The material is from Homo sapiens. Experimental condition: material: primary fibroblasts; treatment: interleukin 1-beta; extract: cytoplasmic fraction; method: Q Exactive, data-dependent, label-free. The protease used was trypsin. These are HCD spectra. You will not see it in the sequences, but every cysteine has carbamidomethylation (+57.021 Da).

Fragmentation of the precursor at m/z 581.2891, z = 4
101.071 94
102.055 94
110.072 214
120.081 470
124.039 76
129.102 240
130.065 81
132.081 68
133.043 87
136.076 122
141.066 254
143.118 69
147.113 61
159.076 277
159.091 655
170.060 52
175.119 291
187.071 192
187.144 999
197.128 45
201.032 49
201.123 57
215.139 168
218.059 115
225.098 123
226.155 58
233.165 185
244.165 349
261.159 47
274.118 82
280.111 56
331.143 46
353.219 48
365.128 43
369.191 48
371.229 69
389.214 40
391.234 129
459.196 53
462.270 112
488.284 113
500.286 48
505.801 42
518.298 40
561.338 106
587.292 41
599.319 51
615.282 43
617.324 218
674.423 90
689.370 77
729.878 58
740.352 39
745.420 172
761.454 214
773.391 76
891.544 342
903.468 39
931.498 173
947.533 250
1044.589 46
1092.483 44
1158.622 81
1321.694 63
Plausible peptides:
1. GELGCFLSHYNIWKEVVDR, probability 99%
Calculated monoisotopic mass: 2321.1263 Da
Mass error: +0.4 ppm
Bond coverage: 13 of 18
Protein's organism: Homo sapiens
Precursor neutral mass: 2321.127 Da
Fragment assignments: {"175.119": "y1 +R", "389.214": "y3 +VD", "488.284": "y4 +V", "617.324": "y5 +E", "745.420": "y6 +K", "931.498": "y7 +W", "1044.589": "y8 +I", "1158.622": "y9 +N", "1321.694": "y10 +Y", "729.878": "y11++ +H", "773.391": "y12++ +S", "903.468": "y14++ +FL", "187.071": "b2 +GE", "599.319": "y5-H2O", "159.076": "a2", "331.143": "int LGC", "365.128": "int GCF", "102.055": "immonium E", "110.072": "immonium H", "120.081": "immonium F", "133.043": "immonium C(cam)", "136.076": "immonium Y", "159.091": "immonium W"}